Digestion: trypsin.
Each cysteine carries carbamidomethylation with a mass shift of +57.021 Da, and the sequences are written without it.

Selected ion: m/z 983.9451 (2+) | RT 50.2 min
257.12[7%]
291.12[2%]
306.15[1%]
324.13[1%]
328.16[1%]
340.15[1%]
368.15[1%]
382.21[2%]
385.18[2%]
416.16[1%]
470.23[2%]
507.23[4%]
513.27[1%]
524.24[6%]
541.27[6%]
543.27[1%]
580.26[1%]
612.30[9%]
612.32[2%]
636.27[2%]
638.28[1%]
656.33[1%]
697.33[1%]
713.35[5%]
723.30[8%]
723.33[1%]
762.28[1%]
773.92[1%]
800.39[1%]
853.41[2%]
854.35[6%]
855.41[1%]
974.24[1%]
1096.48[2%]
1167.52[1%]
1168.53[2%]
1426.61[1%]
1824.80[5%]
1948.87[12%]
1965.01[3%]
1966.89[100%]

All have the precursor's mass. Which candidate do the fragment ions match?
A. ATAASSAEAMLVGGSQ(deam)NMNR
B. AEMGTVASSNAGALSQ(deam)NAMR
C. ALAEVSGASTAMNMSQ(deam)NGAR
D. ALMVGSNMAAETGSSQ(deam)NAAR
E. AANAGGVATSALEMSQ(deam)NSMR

AANAGGVATSALEMSQ(deam)NSMR, labeled E. b and y ion matches: 0 for A, 1 for B, 0 for C, 0 for D and 15 for E.

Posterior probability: 95%
Fragment ions:
mz,ion
257.12,b3
306.15,y2
328.16,b4
368.15,b5-NH3
385.18,b5
507.23,y4
513.27,a7
524.24,b7-NH3
541.27,b7
612.30,b8
636.27,y5
713.35,b9
723.30,y6
800.39,b10
853.41,b11-H2O
854.35,y7
1096.48,y9
1167.52,y10
1426.61,y13
1824.80,y18
1966.89,precursor